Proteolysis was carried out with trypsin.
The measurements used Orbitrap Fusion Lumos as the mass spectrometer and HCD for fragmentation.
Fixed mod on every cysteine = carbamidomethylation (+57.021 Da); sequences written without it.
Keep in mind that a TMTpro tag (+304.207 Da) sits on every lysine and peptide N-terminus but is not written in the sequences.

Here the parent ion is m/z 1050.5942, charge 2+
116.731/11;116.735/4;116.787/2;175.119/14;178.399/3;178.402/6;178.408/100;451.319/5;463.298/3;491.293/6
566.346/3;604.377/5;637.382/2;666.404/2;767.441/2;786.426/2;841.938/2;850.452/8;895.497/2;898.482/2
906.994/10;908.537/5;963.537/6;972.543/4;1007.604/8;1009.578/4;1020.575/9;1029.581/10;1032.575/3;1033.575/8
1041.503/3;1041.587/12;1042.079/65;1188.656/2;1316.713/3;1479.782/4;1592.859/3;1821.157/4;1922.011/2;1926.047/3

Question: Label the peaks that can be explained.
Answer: 175.119 = y1 +R | 666.404 = y5 | 491.293 = b1 +W | 604.377 = b2 +L | 767.441 = b3 +Y | 895.497 = b4 +Q | 786.426 = b10^2 | 850.452 = b11^2 +Q | 906.994 = b12^2 +L | 963.537 = b13^2 +L | 1188.656 = y10-NH3 | 1316.713 = y11-NH3 | 1479.782 = y12-NH3 | 1592.859 = y13-NH3 | 841.938 = b11-NH3^2 | 898.482 = b12-NH3^2 | 463.298 = a1 | 1041.587 = parent-H2O^2 | 1042.079 = parent-NH3^2

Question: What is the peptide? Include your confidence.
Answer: WLYQRPQASHQLLR
Estimated probability: 0.99

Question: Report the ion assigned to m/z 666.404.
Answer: m/z 666.404 = y5; the last 5 residues (HQLLR), charge 1+.

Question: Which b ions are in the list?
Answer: b1, b2, b3, b4, b10, b11, b12 and b13.

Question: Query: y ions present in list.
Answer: y1 and y5.

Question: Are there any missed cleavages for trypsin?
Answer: The peptide contains none.